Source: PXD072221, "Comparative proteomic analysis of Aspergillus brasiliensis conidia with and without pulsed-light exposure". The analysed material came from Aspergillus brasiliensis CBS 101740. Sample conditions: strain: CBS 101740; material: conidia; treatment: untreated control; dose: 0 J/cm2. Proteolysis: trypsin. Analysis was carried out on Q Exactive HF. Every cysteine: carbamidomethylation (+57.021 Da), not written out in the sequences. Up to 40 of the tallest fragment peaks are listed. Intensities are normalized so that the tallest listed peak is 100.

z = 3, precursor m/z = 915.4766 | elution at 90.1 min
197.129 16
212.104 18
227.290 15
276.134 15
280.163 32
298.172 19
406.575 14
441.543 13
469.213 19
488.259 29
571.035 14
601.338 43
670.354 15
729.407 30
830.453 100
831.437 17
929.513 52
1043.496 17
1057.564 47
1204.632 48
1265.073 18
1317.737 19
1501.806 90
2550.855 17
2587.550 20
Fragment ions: 488.259: y4; 601.338: y5 +I; 729.407: y6 +Q; 830.453: y7 +T; 929.513: y8 +V; 1057.564: y9 +Q; 1204.632: y10 +F; 1317.737: y11 +L; 1501.806: y13 +PS; 212.104: b3 +GGP; 469.213: b5 +AW; 1043.496: b11; 276.134: int FQ
Best candidate: GGPAWADFVAASIPSLFQVTQINQAR
Probability: 90%
Chemical formula: C125H190N34O36
Precursor error: -0.1 ppm
Explained intensity: 72%
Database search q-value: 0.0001
Protein match: Importin N-terminal domain-containing protein (ASPBRDRAFT_56481, A0A1L9UGB0)
Location: 940-965
Organism: Aspergillus brasiliensis
Precursor neutral mass: 2743.408 Da